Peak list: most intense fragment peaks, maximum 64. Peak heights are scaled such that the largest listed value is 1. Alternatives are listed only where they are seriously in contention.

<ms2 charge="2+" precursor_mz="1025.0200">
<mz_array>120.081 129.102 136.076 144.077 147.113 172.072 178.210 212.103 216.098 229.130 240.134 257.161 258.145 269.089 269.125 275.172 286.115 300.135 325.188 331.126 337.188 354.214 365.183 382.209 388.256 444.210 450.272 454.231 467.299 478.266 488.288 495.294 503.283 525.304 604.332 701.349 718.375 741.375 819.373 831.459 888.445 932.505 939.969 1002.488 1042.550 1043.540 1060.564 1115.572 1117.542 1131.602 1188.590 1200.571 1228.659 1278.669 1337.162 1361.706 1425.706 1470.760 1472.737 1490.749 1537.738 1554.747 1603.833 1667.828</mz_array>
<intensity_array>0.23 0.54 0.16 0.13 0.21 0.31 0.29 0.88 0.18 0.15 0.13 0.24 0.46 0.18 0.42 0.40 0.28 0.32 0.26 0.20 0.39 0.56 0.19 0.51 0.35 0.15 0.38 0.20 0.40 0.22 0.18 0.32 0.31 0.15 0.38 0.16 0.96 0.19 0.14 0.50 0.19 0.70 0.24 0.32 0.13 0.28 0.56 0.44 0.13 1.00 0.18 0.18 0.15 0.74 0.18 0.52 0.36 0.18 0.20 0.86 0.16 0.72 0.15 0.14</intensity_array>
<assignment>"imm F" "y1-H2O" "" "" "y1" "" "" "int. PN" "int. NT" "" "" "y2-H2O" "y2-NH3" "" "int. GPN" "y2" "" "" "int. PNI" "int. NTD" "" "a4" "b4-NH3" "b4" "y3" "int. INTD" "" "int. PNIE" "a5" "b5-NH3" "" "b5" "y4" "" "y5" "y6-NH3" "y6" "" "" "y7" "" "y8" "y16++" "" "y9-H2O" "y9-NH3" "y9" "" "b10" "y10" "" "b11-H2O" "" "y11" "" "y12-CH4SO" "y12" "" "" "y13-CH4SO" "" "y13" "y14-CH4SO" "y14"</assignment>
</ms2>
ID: IGPNIEM(ox)FAQTINTDIQK - 0.99
Formula: C89H145N23O30S
Calculated mass: 2048.0248 Da
Precursor neutral mass: 2048.025 Da
Order not shown by the fragments: I1-G2, P3-N4

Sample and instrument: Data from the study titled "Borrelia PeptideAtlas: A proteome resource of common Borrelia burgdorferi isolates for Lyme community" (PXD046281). Sampled organism(s): Borreliella burgdorferi. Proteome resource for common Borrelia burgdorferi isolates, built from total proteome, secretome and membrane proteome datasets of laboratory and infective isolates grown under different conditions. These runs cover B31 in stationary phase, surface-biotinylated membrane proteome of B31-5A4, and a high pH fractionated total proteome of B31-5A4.